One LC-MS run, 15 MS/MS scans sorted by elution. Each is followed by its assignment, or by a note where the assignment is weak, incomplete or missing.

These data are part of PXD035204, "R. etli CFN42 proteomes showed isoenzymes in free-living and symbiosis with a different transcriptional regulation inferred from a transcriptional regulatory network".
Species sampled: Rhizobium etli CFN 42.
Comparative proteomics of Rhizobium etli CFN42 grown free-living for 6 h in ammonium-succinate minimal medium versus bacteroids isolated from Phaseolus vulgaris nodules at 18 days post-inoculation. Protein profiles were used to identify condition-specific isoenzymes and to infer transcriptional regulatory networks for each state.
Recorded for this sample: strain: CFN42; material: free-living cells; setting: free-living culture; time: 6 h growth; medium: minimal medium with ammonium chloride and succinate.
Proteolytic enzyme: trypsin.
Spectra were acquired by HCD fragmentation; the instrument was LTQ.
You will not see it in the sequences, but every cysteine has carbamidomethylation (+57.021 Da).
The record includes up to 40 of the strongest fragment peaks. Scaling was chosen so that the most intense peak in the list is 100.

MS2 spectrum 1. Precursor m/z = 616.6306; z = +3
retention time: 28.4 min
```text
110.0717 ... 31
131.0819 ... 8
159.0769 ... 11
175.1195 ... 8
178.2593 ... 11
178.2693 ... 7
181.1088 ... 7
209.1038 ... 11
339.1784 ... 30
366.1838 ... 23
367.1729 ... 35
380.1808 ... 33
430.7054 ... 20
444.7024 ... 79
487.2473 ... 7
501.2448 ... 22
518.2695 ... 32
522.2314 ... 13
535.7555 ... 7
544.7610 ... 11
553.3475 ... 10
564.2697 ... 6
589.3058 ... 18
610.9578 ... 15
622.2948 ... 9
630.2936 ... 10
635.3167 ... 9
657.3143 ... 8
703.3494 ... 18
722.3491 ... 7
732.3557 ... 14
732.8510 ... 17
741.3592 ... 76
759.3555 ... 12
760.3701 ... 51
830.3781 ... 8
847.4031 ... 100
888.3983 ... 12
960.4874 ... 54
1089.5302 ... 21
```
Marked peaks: none made
Match: none found

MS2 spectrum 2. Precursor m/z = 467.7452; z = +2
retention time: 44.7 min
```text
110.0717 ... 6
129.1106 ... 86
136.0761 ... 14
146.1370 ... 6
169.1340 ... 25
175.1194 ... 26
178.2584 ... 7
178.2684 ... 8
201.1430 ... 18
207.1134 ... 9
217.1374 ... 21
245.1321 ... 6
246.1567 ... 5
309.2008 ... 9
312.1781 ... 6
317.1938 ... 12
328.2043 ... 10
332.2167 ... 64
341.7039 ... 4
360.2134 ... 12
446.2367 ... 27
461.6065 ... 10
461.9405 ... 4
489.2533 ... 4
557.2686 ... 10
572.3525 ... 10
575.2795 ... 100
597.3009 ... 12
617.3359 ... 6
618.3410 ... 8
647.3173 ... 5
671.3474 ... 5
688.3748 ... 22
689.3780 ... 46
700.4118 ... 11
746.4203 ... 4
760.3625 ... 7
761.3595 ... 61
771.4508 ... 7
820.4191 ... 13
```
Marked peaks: 175.1194: y1; 245.1321: b5^2; 246.1567: y2; 317.1938: y3; 446.2367: y4; 489.2533: b5
Match: AGGFREAAR
Certainty: possible, 55%

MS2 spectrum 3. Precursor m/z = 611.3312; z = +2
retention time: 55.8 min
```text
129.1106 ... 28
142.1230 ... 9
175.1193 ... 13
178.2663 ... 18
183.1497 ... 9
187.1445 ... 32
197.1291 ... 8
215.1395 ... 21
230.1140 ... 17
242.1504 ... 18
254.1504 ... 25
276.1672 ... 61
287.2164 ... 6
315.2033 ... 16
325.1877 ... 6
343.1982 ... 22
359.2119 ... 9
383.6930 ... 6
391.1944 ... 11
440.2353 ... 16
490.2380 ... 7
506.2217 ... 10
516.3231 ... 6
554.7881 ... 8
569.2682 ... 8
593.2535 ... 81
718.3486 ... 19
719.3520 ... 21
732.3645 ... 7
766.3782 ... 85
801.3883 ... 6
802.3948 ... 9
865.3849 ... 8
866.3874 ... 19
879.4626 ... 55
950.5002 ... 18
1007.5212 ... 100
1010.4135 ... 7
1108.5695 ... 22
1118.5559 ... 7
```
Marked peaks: none made
Match: none found

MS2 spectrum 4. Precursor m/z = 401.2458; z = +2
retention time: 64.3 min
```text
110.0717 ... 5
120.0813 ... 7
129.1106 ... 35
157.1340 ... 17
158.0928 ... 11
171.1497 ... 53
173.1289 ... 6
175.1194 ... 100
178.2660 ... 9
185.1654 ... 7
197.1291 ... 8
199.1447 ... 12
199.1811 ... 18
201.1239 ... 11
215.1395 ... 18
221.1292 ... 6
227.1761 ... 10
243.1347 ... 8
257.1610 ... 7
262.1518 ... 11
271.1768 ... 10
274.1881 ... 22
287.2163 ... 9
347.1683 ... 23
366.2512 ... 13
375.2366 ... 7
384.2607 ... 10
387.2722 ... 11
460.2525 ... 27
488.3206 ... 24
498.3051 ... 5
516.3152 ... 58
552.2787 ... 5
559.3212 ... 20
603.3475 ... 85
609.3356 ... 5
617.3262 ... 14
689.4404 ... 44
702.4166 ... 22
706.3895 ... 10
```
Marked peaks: 158.0928: y1-NH3; 171.1497: a2; 173.1289: int(TV-CO); 175.1194: y1; 197.1291: int(LT-H2O); 199.1447: b2; 201.1239: int(TV); 215.1395: int(LT); 257.1610: y2-NH3; 274.1881: y2; 375.2366: y3; 488.3206: y4; 603.3475: y5; 702.4166: y6
Match: VVDLTVR
Certainty: probable, 95%

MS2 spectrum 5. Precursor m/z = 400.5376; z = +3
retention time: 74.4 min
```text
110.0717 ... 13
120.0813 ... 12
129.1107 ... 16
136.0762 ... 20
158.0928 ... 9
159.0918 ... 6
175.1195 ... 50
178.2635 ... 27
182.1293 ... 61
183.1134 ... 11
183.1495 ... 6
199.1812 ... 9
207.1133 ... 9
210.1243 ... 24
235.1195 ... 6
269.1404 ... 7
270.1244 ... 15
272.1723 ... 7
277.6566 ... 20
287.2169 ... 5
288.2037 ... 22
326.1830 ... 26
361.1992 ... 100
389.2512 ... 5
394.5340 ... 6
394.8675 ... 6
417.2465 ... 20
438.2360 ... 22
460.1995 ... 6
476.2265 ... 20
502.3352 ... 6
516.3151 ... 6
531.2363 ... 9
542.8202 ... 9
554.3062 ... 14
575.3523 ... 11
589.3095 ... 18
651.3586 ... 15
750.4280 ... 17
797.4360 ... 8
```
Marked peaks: 110.0717: imm(H); 136.0762: imm(Y); 158.0928: y1-NH3; 159.0918: imm(W); 175.1195: y1; 269.1404: y4-NH3^2; 277.6566: y4^2; 326.1830: y5^2; 394.5340: precursor-H2O^3; 394.8675: precursor-H2O^3 M+1; 417.2465: y3; 460.1995: b3-H2O; 531.2363: b4-H2O; 554.3062: y4; 651.3586: y5
Match: QWYAPHLER
Certainty: probable, 85%

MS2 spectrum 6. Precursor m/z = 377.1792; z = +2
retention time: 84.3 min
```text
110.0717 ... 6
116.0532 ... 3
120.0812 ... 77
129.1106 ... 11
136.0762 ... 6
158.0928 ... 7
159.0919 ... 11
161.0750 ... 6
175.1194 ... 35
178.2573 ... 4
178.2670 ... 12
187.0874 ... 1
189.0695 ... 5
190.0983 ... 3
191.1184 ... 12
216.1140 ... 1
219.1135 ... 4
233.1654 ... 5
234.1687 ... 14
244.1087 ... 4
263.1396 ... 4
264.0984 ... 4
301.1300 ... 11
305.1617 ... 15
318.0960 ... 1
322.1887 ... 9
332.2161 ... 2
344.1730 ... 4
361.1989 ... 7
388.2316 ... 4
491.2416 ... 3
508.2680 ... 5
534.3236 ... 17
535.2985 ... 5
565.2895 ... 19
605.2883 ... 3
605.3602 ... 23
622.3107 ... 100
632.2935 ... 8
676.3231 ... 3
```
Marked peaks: none made
Match: no peptide assigned

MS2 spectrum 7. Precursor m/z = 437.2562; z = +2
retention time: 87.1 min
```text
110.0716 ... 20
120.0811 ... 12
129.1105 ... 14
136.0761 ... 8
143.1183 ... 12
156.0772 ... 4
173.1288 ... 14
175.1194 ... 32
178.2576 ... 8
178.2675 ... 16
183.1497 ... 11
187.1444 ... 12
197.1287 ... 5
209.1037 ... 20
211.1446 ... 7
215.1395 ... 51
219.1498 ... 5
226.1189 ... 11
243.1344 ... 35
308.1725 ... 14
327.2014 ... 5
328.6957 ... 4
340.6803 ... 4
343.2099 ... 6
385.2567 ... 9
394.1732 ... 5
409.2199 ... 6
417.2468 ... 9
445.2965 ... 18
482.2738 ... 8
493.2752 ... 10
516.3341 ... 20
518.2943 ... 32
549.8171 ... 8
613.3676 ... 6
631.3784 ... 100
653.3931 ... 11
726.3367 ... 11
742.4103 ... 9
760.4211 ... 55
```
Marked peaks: 175.1194: y1; 215.1395: a2; 243.1344: b2; 417.2468: y3; 518.2943: y4; 613.3676: y5-H2O; 631.3784: y5; 742.4103: y6-H2O; 760.4211: y6
Match: IELTLER
Certainty: probable, 90%

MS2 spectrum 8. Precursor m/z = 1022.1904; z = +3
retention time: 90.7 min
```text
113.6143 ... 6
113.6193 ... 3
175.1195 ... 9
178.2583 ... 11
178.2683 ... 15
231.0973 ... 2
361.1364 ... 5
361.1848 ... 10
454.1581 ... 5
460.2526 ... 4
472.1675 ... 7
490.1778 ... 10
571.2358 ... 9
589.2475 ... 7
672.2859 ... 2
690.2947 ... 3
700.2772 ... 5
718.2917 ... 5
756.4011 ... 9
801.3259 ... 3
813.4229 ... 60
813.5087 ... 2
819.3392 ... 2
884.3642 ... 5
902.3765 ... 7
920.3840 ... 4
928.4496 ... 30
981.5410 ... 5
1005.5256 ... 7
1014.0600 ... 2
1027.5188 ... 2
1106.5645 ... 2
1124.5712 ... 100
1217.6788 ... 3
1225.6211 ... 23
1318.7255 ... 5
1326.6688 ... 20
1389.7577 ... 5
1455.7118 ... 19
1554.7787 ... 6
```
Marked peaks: none made
Match: unidentified

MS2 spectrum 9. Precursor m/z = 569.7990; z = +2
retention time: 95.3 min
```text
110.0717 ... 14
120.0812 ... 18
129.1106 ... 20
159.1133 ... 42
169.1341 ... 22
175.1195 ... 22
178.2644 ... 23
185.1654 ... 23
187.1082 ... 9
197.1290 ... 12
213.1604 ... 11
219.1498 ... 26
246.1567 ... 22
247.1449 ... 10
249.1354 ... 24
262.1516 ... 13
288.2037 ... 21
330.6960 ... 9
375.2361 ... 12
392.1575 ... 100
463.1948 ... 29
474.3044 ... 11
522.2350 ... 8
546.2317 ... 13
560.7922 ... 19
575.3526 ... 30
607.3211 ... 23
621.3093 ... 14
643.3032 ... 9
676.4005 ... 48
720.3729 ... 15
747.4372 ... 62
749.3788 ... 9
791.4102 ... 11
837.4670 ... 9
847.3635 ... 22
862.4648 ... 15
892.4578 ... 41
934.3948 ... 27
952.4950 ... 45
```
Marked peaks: 120.0812: imm(F); 175.1195: y1; 219.1498: a2; 247.1449: b2; 262.1516: y2; 522.2350: y4; 560.7922: precursor-H2O^2; 621.3093: y5; 720.3729: y6; 791.4102: y7; 892.4578: y8
Match: FVTAVVMESR
Certainty: confident, 98%

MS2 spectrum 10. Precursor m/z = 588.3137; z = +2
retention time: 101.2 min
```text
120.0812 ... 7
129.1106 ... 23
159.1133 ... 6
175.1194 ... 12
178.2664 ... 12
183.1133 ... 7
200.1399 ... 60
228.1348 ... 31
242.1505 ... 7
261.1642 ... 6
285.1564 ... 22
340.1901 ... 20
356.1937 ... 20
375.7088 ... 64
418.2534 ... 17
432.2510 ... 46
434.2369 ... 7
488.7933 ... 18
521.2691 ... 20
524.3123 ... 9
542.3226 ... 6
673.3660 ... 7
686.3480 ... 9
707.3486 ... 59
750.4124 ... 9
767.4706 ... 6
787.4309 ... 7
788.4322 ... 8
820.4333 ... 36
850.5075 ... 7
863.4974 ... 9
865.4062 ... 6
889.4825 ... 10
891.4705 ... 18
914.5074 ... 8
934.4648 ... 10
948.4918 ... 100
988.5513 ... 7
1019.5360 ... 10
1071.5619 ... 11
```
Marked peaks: 175.1194: y1; 200.1399: a2; 228.1348: b2; 242.1505: int(LGA); 285.1564: b3; 356.1937: b4; 434.2369: y4; 521.2691: y5; 707.3486: y6; 820.4333: y7; 891.4705: y8; 948.4918: y9
Match: NLGAIWSGTTR
Certainty: confident, 99%

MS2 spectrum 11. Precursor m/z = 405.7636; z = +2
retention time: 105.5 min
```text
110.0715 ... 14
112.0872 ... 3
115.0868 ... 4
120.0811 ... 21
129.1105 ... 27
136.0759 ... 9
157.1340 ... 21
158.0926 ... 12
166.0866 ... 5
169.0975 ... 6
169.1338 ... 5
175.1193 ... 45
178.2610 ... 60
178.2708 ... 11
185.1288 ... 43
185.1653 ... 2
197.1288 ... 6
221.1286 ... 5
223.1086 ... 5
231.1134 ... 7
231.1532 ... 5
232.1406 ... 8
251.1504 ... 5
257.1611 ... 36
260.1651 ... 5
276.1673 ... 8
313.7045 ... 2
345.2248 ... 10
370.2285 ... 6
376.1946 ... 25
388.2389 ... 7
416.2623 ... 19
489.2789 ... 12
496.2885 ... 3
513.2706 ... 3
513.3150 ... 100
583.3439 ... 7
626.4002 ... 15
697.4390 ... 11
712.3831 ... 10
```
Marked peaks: 112.0872: imm(R-NH3); 157.1340: a2; 158.0926: y1-NH3; 169.0975: int(PA); 175.1193: y1; 185.1288: b2; 232.1406: y2; 257.1611: y5^2; 313.7045: y6^2; 345.2248: y3; 416.2623: y4; 496.2885: y5-NH3; 513.3150: y5; 626.4002: y6; 697.4390: y7
Match: LALPALGR
Certainty: confident, 99%

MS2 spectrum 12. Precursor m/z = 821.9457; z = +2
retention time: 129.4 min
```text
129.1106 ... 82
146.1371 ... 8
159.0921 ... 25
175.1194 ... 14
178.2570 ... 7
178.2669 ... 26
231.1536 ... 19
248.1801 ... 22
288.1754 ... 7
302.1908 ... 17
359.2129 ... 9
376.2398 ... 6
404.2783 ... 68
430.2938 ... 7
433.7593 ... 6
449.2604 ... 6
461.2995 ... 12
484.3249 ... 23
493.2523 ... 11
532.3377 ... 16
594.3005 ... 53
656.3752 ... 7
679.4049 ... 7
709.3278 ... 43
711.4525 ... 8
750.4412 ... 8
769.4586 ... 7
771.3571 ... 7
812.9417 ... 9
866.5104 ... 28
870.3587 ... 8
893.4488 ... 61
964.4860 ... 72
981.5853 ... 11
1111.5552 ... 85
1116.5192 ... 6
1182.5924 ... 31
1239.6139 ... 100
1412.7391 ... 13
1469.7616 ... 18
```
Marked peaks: none made
Match: no peptide assigned

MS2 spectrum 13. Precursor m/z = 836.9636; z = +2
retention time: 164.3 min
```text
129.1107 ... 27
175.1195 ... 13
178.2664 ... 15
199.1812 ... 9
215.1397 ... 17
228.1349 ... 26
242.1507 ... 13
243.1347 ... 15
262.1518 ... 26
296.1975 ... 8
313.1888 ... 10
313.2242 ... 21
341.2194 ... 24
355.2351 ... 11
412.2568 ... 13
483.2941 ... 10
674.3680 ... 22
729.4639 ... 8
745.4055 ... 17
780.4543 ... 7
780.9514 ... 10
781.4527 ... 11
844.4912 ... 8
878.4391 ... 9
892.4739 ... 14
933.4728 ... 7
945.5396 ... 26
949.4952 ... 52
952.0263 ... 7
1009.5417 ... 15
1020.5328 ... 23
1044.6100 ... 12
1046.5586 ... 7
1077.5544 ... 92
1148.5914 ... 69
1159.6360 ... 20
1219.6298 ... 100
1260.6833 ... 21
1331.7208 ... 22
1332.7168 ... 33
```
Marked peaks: 175.1195: y1; 215.1397: int(LT); 228.1349: b3; 242.1507: int(GAL); 313.1888: int(IAAG); 313.2242: a4; 341.2194: b4; 355.2351: int(GALI); 674.3680: y6; 745.4055: y7; 781.4527: b10; 892.4739: y8; 949.4952: y9; 1020.5328: y10; 1077.5544: y11; 1148.5914: y12; 1219.6298: y13; 1332.7168: y14
Match: VGALIAAGAGFAPMLTGR
Certainty: confident, 99%

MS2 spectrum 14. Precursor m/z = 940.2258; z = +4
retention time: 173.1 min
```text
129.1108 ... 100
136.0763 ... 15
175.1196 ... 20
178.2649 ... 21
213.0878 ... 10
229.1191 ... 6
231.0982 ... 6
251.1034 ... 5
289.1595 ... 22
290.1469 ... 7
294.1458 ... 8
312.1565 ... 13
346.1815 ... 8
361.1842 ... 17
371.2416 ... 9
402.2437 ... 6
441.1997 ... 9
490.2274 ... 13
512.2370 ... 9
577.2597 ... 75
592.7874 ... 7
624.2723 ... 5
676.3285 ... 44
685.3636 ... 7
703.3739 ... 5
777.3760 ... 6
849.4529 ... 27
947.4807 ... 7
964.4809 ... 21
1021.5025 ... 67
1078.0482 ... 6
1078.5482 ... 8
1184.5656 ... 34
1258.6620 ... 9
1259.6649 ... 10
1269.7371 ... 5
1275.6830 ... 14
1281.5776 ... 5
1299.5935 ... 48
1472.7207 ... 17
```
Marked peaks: none made
Match: unidentified

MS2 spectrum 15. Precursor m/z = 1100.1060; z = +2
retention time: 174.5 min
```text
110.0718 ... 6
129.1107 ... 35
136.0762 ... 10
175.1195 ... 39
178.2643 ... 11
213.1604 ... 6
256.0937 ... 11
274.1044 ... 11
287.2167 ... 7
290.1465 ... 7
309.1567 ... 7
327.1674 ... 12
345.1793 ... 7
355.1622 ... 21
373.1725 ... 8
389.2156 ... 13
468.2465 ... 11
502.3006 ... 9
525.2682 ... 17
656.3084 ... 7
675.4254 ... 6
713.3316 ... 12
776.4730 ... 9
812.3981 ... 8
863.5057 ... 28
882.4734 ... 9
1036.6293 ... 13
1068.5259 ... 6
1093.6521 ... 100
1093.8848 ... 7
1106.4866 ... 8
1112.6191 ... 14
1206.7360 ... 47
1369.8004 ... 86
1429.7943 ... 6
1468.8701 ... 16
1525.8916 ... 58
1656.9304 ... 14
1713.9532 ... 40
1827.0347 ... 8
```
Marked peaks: none made
Match: unknown